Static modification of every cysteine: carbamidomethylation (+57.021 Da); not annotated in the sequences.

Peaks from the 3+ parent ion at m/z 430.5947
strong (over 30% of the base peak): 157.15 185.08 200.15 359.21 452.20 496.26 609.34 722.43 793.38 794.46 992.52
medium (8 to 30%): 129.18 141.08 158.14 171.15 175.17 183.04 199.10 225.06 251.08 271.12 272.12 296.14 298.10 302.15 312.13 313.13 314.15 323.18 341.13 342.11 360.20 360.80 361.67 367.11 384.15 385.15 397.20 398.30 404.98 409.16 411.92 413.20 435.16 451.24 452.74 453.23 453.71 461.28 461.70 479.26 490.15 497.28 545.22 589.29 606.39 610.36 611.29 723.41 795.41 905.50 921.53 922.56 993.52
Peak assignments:
- a2, 157.15
- y1, 175.17
- b2, 185.08
- y2, 272.12
- y3-H2O or b7^2, 341.13
- y3, 359.21
- y6^2, 361.67
- y7^2, 397.20
- y8-H2O^2, 452.20
- y8^2, 461.28
- b5-H2O or y4-NH3, 479.26
- y4, 496.26
- y11^2, 589.29
- y5, 609.34
- y5 iso1, 610.36
- y6, 722.43
- y6 iso1, 723.41
- y7, 793.38
- y8, 921.53
- y8 iso1, 922.56
- y9, 992.52
Putative peptide: IAIAQALLHSPR
Confidence: 0.99
Lower-ranked matches: none
Modified residues: none
Monoisotopic mass: 1288.7616 Da
Precursor error: +0.6 ppm
Share of listed intensity explained: 55%
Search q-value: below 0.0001
Taxon: Trichodesmium erythraeum

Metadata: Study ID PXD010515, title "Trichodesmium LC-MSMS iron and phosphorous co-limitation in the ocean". Sampled organism(s): Trichodesmium erythraeum IMS101. Conditions of this sample: strain: IMS101. Digestion of the proteins employed trypsin. MS used: Orbitrap Fusion. Low-resolution MS/MS; allow 0.5 m/z on fragment masses.